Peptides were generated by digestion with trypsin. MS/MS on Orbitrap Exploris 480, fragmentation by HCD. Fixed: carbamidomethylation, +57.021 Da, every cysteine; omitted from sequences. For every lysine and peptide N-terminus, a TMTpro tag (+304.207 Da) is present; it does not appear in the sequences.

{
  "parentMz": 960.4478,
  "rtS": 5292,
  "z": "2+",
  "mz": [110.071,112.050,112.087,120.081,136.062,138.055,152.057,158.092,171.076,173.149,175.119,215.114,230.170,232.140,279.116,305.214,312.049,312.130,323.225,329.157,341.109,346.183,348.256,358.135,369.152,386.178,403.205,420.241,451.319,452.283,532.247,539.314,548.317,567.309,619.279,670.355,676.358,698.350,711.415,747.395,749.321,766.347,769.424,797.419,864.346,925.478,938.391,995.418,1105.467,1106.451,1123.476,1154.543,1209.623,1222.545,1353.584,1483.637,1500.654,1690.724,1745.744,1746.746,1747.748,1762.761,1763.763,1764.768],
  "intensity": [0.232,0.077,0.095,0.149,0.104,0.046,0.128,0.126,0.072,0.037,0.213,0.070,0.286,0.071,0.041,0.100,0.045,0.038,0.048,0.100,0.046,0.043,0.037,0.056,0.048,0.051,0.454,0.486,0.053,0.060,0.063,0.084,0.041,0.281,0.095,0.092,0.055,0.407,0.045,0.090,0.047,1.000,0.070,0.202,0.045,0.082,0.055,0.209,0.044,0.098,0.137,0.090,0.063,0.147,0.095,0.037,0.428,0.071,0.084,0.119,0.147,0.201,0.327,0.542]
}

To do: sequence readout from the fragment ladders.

The 2+ precursor at m/z 960.4478 corresponds to a neutral mass of 1918.881 Da.

y-ion ladder, read starting at the C-terminus, from H2O plus a proton (19.018):
y1 175.119: +156.101 = R
y2 232.140: +57.021 = G
y3 346.183: +114.043 = N
y4 403.205: +57.022 = G
y5 532.247: +129.042 = E
y6 619.279: +87.032 = S
y7 766.347: +147.068 = F
y9 938.391: +172.044 = a gap that could be D + G
y10 995.418: +57.027 = G
y11 1123.476: +128.058 = Q
y12 1222.545: +99.069 = V
y13 1353.584: +131.039 = M
y14 1500.654: +147.070 = F
From the final y ion to the whole peptide (MH+): 419.23 = D with the terminal +304.21

From the N-terminus, the b series, with one proton (1.007) as its origin:
b1 420.241: +419.234 = D with the terminal +304.21
b2 567.309: +147.068 = F
b3 698.350: +131.041 = M
b4 797.419: +99.069 = V
b5 925.478: +128.059 = Q
b(n) 1154.543: +229.065 = a gap that could be D + N

Putting the steps together: DFMVQG{172.044}FSEGNGR. This is not a full sequence.

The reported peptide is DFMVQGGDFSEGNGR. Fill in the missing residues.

172.044 Da is GD, whose residues add up to 172.048.
The peptide's calculated mass is 1918.880 Da.

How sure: confident
Fragment ions: immonium R-NH3 (112.087); immonium F (120.081); y1-NH3 (158.092); y1 (175.119); y2-NH3 (215.114); y2 (232.140); FM internal (279.116); intact tag (305.214); y3-NH3 (329.157); y3 (346.183); QGGD internal (358.135); y4-NH3 (386.178); y4 (403.205); b1 (420.241); y5 (532.247); a2 (539.314); b2 (567.309); y6 (619.279); a3 (670.355); b3 (698.350); y7-NH3 (749.321); y7 (766.347); a4 (769.424); b4 (797.419); y8-NH3 (864.346); b5 (925.478); y9 (938.391); y10 (995.418); y11-H2O (1105.467); y11-NH3 (1106.451); y11 (1123.476); b8 (1154.543); y12 (1222.545); y13 (1353.584); y14-NH3 (1483.637); y14 (1500.654)